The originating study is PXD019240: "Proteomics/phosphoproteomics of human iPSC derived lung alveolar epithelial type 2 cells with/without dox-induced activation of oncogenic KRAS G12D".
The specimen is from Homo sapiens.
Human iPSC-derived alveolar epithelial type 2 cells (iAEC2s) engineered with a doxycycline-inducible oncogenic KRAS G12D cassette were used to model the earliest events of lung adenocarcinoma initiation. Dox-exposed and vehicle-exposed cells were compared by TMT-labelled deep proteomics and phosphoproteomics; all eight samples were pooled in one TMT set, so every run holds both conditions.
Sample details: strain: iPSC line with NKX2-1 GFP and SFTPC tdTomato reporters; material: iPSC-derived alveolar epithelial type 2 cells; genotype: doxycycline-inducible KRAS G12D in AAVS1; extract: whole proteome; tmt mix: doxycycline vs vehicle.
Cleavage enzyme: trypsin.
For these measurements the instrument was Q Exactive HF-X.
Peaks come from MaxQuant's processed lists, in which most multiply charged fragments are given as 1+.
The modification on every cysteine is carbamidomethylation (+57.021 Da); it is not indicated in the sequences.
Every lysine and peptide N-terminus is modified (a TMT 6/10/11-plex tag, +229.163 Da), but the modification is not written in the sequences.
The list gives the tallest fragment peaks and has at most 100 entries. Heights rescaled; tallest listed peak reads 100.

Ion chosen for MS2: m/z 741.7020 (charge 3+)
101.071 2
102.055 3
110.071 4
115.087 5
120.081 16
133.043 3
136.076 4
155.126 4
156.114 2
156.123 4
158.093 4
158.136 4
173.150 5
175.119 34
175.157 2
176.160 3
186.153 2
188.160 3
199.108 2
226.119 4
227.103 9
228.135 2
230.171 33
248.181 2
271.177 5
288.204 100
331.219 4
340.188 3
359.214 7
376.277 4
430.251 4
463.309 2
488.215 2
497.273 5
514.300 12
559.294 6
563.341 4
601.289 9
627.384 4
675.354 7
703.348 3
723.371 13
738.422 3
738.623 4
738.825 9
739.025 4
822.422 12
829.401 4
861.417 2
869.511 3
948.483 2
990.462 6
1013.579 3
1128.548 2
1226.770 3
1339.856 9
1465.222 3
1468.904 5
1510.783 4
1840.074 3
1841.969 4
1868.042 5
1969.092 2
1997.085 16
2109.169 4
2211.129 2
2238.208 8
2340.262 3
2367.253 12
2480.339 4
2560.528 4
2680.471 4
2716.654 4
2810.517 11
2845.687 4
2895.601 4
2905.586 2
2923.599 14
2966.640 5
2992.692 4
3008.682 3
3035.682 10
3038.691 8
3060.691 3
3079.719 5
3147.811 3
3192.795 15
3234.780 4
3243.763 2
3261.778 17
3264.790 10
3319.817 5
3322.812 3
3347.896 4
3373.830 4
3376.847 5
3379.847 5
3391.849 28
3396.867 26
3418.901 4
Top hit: IGYCPQFDALLDHMTGR - 90%
PTMs: only the fixed ones | Formula: C95[13C]4H152N25[15N]O28S2 | Mass error: +1.2 ppm | Intensity explained: 19% | Cleavages seen: 7 of 16 | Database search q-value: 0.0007
Marked peaks:
175.12  y1+ +R
601.29  y5+
829.40  y7+ +LD
1128.55  y10+ +DAL
563.34  b3+ +IGY
723.37  b4+ +C
948.48  b6+ +PQ
158.09  y1-NH3+
101.07  imm Q
110.07  imm H
120.08  imm F
133.04  imm C(cam)
136.08  imm Y
230.17  cleaved tag